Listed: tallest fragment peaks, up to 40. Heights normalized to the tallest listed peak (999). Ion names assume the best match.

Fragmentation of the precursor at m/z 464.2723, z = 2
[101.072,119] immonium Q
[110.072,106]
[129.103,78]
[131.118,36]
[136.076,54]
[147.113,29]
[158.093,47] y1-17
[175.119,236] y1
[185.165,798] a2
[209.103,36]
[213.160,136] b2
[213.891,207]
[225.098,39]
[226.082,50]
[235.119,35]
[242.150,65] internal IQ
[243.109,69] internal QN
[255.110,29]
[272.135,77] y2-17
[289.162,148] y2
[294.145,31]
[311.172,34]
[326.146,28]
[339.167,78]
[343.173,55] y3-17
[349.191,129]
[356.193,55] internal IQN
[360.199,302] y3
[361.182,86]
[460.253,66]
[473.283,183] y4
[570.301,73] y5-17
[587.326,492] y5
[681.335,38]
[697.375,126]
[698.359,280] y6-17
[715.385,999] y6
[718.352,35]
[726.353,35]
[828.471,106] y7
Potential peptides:
* VIQNLANR: high
Chemical formula: C39H70N14O12 | Monoisotopic mass: 926.5298 Da | Precursor error: +0.3 ppm | Intensity explained: 75% | Backbone bonds with an ion: 7 of 7 | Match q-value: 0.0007 | Protein: RAS protein activator like-3 (RASAL3, Q86YV0) | Protein positions: 644-651 | Order not fixed by the main ion series: none

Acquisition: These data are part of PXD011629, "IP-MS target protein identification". Conditions of this sample: material: SDS-PAGE gel band of immunoprecipitate; treatment: immunoprecipitation with monoclonal antibody; extract: antibody pull-down, in-gel digest. Digestion was done with trypsin. Fragmentation method: HCD.